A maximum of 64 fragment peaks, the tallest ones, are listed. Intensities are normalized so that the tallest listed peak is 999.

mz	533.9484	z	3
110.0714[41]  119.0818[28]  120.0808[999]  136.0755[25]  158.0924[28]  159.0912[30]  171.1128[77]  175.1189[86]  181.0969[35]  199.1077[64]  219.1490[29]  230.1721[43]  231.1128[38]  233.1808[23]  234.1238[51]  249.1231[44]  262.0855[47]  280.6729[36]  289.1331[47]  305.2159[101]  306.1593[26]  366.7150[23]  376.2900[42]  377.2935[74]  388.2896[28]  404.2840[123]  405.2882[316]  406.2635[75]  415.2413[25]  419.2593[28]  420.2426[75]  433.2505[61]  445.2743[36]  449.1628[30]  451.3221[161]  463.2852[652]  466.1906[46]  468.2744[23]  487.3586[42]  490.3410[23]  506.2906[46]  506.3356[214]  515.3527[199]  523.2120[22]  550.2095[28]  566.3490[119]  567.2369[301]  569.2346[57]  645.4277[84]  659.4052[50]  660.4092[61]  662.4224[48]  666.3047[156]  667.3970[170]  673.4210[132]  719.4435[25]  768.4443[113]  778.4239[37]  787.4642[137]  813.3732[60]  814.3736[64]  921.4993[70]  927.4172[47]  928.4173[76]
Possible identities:
- (tmtpro)-TGPLNFVTC(cam)MR | firm, 99%
Precursor error: +0.0 ppm
Bond coverage: 9 of 10
Protein: Ester hydrolase C11orf54 (C11orf54, Q9H0W9)
Residues: 179-189
Measured neutral mass: 1598.823 Da
Stretches of unproven order: P3-L4
Annotated peaks: imm F 120.0808 | y1-NH3 158.0924 | y1 175.1189 | internal-TC(cam) 262.0855 | y2-NH3 289.1331 | whole tag 305.2159 | y2 306.1593 | b1 406.2635 | b2-H2O 445.2743 | y3-NH3 449.1628 | b2 463.2852 | y3 466.1906 | y4-NH3 550.2095 | y4 567.2369 | a4 645.4277 | y5 666.3047 | b4 673.4210 | b5 787.4642 | y6 813.3732 | y7 927.4172

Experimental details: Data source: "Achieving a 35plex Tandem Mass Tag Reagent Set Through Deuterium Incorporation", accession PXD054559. The analysed material came from Homo sapiens. Sample details: material: cells. For digestion, trypsin was used. The peptide ions were fragmented by HCD.